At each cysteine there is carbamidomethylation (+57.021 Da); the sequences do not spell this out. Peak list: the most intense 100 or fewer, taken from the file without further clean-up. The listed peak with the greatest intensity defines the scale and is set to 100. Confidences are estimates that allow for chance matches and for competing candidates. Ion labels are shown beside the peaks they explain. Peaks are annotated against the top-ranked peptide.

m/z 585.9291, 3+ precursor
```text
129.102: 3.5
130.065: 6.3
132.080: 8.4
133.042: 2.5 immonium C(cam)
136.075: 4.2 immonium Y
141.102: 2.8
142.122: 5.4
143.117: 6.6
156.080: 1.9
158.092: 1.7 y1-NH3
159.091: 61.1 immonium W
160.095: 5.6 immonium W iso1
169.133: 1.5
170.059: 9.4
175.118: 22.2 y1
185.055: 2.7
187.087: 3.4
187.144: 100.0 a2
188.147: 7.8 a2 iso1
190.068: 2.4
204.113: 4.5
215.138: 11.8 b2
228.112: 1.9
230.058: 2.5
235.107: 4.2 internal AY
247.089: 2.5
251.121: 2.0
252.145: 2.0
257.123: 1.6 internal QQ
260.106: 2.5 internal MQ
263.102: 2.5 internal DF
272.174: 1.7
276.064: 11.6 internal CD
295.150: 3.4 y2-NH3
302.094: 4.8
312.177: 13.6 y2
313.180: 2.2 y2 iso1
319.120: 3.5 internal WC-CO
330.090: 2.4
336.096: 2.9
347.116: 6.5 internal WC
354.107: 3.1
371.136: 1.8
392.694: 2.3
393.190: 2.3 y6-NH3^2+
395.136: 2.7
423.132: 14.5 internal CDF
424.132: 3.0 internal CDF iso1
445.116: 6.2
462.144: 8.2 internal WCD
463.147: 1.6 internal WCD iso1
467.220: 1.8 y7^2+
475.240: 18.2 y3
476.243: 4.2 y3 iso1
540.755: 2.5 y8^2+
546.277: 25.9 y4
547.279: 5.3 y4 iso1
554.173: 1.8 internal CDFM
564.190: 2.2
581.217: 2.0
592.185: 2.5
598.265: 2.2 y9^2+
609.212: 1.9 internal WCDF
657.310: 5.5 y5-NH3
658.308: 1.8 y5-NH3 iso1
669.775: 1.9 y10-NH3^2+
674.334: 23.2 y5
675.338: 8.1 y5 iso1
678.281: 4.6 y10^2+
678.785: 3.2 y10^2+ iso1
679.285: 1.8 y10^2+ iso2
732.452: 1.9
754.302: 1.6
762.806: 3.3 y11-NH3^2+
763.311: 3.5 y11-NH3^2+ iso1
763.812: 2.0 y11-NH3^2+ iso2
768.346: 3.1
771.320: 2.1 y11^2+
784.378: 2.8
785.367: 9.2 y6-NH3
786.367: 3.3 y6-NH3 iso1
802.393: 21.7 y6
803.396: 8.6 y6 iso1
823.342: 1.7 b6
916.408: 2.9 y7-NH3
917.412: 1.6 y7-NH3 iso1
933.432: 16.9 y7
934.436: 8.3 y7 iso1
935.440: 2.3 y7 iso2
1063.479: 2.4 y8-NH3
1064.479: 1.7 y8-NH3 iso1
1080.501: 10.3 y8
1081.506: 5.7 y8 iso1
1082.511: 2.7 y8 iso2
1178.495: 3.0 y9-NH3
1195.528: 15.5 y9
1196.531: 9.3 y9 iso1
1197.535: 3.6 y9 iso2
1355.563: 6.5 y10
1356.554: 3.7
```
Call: TLWCDFMQQAYHR - 99%
Molecular formula: C78H110N22O21S2 | Theoretical neutral mass: 1754.7657 Da | Cleavages seen: 11 of 12 | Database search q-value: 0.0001

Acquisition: The study covers Aedes aegypti and Dengue virus. Peptides were produced with trypsin as the protease.